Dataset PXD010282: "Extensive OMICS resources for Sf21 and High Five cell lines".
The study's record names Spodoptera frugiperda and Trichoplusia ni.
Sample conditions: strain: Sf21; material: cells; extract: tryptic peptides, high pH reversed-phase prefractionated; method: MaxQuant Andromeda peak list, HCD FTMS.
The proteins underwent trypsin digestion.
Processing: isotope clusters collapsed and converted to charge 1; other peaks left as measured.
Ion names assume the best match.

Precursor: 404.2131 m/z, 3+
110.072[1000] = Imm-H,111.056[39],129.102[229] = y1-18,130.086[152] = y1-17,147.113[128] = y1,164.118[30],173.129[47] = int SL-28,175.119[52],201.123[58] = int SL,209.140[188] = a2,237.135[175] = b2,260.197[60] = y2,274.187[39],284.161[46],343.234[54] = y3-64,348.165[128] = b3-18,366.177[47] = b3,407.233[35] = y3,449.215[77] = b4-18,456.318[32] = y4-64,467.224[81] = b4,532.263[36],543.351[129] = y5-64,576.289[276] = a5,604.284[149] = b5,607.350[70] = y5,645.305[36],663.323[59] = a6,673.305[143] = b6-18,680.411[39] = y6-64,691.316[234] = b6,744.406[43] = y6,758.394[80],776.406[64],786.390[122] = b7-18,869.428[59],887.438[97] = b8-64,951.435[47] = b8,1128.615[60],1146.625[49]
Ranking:
* HVETHSLM(ox)LK (99%)
PTMs: oxidation on M8
Mass error: -0.1 ppm
Share of listed intensity explained: 87%
Cleavages seen: 8 of 9
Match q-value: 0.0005
Precursor neutral mass: 1209.617 Da
Order not shown by the fragments: H1-V2